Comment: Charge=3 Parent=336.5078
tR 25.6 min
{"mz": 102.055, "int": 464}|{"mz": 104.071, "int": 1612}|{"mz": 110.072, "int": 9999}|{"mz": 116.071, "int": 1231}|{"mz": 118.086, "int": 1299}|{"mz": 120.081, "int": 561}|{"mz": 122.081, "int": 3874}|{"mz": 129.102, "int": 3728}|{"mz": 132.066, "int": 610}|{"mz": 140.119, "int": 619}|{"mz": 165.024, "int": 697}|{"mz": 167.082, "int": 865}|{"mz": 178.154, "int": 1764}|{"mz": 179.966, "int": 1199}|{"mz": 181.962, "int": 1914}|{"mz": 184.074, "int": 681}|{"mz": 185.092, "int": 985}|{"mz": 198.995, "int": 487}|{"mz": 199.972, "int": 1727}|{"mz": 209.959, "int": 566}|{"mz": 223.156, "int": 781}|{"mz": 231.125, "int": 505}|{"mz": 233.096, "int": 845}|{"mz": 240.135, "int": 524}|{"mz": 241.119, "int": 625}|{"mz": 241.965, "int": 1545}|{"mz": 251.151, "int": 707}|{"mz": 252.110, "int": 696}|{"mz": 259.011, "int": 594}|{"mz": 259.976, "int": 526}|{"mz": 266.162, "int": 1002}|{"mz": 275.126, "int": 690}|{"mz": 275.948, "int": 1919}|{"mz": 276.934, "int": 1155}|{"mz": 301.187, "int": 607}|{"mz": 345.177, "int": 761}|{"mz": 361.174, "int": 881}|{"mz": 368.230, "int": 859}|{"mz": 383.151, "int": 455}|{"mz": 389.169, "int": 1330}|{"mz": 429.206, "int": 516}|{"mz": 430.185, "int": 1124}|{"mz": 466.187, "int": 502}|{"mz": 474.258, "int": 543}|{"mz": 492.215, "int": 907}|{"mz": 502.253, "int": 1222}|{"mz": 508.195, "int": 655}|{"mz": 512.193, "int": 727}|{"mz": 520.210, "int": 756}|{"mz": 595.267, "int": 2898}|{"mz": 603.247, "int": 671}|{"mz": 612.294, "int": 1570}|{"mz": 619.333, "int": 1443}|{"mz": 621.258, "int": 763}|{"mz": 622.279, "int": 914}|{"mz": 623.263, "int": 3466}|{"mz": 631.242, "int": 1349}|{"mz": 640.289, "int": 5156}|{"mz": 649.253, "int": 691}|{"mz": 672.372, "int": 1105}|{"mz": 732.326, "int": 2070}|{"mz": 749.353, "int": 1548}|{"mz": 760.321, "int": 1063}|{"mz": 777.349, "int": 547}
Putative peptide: KEMGGHHIV [99%]
Modifications: none
Chemical formula: C43H70N14O12S
Theoretical neutral mass: 1006.5018 Da
Error: -0.3 ppm
Explained intensity: 38%
Bond coverage: 4 of 8
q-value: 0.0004
Protein match: Hypoxanthine-guanine phosphoribosyltransferase (HPRT1, P00492)
Protein positions: 55-63
Taxon: Homo sapiens
Fragment assignments: 110.072 -> Imm-H, 640.289 -> b6, 623.263 -> b6-NH3, 612.294 -> a6, 749.353 -> a7, 619.333 -> y6, 389.169 -> int GGHH, 118.086 -> y1, 760.321 -> b7-NH3, 622.279 -> b6-H2O, 368.230 -> y3, 252.110 -> int GGH, 241.119 -> b2-NH3, 777.349 -> b7, 240.135 -> b2-H2O, 102.055 -> Imm-E, 383.151 -> int MGGH

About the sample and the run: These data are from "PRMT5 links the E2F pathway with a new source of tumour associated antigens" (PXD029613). Origin (species): Homo sapiens. Immunopeptidomics of HLA class I peptides from HCT116 colon cancer cells treated with the PRMT5 inhibitor T1-44 or DMSO vehicle. The aim is to find retained-intron-derived peptides presented on MHC class I after PRMT5 inhibition. Sample details: strain: HCT116; material: colon cancer cells. No protease was added before measurement. Measurements were performed with Orbitrap Fusion Lumos as the instrument.